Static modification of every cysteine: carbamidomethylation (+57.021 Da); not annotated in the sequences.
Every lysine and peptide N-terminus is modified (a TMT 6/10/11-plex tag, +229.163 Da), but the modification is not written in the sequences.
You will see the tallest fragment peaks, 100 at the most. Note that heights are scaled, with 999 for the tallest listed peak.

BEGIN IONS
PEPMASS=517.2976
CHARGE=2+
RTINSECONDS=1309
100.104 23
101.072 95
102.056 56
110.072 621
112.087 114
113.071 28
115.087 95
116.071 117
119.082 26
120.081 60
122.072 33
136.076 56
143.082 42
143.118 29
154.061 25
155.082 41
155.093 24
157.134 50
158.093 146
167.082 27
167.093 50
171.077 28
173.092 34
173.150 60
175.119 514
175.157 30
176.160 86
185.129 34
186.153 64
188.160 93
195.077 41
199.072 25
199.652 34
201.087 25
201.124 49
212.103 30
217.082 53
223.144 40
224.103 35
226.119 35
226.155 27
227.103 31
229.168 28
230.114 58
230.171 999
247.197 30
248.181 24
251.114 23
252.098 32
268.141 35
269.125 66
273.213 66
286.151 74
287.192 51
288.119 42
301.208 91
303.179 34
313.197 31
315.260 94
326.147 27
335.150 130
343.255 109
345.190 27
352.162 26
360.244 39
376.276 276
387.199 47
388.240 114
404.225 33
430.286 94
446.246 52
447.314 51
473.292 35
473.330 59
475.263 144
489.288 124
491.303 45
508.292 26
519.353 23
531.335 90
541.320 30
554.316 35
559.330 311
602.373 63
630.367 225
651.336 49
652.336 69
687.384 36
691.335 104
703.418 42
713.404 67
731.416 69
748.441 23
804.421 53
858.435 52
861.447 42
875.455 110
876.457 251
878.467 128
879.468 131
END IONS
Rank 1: LSEATQR, 99%
PTMs: only the fixed ones; Formula: C40[13C]4H77N12[15N]O15; Mass error: +3.9 ppm; Explained intensity: 43%; Bond coverage: 6 of 6; Taxon: Mus musculus
Peak identities:
- imm Q, 101.07
- imm E, 102.06
- imm R-NH3, 112.09
- y1-NH3, 158.09
- y1, 175.12
- whole tag, 230.17
- y2-NH3, 286.15
- int(SEA), 288.12
- y2, 303.18
- a1, 315.26
- b1, 343.26
- y3-NH3, 387.20
- y3, 404.23
- b2, 430.29
- y4, 475.26
- parent-H2O^2, 508.29
- a3, 531.34
- b3-H2O, 541.32
- b3, 559.33
- a4, 602.37
- b4, 630.37
- y6, 691.34
- a5, 703.42
- b5-H2O, 713.40
- b5, 731.42

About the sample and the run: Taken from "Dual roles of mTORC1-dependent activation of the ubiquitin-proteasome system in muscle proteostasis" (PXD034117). The sample was obtained from Mus musculus. Conditions of this sample: material: skeletal muscle. The protein sample was treated with trypsin for digestion. Run on Q Exactive HF.